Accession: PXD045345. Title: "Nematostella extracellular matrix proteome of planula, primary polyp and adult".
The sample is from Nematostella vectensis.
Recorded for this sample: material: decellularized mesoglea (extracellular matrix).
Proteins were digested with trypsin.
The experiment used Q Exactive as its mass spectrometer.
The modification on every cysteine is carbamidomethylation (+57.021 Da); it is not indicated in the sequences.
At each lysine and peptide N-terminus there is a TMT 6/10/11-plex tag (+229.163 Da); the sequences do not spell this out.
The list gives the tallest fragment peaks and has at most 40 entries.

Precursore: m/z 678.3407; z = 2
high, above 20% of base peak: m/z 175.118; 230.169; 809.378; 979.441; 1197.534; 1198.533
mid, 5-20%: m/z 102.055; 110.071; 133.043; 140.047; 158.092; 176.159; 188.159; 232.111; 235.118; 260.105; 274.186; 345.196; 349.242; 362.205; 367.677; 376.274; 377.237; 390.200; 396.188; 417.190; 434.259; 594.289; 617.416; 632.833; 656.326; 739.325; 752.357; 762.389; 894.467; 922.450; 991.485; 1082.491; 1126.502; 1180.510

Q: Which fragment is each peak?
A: 133.043 [Imm-C(cam)]; 158.092 [y1-NH3]; 175.118 [y1]; 230.169 [intact tag]; 274.186 [y2]; 349.242 [a1]; 377.237 [b1]; 417.190 [y3-NH3]; 434.259 [b2]; 594.289 [b3]; 752.357 [b5]; 762.389 [y7]; 809.378 [b6]; 979.441 [y9]; 1082.491 [b8]

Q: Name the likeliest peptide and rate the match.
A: FGCGTGICVR
ID confidence: very high
Runners-up: none in contention

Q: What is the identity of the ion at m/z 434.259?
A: m/z 434.259 corresponds to b2, i.e. the first 2 residues (FG), charge 1+.